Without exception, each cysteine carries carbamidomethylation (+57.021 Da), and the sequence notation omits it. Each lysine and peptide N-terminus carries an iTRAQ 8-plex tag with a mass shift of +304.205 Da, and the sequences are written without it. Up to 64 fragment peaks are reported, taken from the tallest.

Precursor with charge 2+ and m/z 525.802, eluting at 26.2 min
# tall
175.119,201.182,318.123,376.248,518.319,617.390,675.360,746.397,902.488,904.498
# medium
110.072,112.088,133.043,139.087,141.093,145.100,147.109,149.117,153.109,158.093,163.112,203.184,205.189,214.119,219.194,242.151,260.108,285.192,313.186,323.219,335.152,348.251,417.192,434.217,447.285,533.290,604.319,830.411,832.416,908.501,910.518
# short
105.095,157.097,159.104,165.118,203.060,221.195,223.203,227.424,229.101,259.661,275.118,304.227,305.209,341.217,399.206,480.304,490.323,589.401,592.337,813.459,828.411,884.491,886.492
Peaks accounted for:
175.12: y1 +R
335.15: y2 +C
434.22: y3 +V
533.29: y4 +V
604.32: y5 +A
675.36: y6 +A
376.25: b1 +A
447.29: b2 +A
518.32: b3 +A
617.39: b4 +V
158.09: y1-NH3
318.12: y2-NH3
417.19: y3-NH3
348.25: a1
490.32: a3
242.15: int. AAV
341.22: int. AAVV
112.09: imm R-NH3
133.04: imm C(cam)
305.21: cleaved tag
Sequences that fit:
  AAAVVCR (secure, 99%)
Calculated mass: 1049.5959 Da; Stretches of unproven order: none

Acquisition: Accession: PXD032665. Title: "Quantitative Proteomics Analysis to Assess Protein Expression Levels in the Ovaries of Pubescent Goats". Material from Capra hircus was analysed. Sample conditions: strain: Anhui white goat; material: ovary; itraq mix: prepubertal and pubertal ovaries. The enzyme used for digestion was trypsin. Note that the instrument was Q Exactive HF.